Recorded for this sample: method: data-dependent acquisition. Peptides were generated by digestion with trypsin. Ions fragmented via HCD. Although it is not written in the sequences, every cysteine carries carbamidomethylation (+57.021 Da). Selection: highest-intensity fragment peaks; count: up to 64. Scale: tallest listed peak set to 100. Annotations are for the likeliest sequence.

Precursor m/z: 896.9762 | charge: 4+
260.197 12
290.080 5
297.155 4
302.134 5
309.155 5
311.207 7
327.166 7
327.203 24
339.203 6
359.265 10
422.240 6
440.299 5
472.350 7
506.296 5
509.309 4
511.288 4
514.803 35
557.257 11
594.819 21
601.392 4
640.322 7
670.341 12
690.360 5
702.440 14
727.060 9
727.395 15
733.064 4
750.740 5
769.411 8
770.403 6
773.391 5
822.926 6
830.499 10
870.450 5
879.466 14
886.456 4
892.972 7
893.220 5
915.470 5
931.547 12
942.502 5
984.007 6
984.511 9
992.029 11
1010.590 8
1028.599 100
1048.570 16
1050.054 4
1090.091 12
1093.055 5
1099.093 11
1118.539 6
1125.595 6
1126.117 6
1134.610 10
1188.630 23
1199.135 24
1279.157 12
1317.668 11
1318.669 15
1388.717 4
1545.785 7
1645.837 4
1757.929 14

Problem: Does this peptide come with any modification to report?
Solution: No.

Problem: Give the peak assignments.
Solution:
y2+ 260.197
y3+ 359.265
y4+ 472.350
y5+ 601.392
y6+ 702.440
y7+ 830.499
y8+ 931.547
y9+ 1028.599
y9++ 514.803
y10+ 1188.630
y10++ 594.819
y11+ 1317.668
y12+ 1388.717
b3+ 327.203
b15++ 822.926
b16+ 1757.929
b16++ 879.466
b19++ 992.029
b20++ 1048.570
b21++ 1099.093
b21+++ 733.064
b22++ 1134.610
b23++ 1199.135
b24++ 1279.157
y9-H2O+ 1010.590
b5-H2O+ 509.309
b21-H2O++ 1090.091
b25-H2O++ 1318.669
int(EC) 290.080
int(TAE) 302.134
int(PTQ-H2O) 309.155
int(PTQ) 327.166
int(QLP) 339.203
int(PAGITA) 511.288
int(PTQTE) 557.257
int(PTQTEI) 670.341
int(PVDHQL) 690.360

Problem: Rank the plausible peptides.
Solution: VINLSLGFSHPVDHQLPAGITAECPTQTEIVLK
Confidence in the match: firm, 99%

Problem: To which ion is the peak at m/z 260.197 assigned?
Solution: At m/z 260.197: y2+, corresponding to the last 2 residues (LK), charge 1+.

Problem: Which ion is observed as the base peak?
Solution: That peak, m/z 1028.599, is y9+: the last 9 residues (PTQTEIVLK), charge 1+.

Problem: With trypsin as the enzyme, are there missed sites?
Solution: None present.

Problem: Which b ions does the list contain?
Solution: b3, b15, b16, b19, b20, b21, b22, b23 and b24.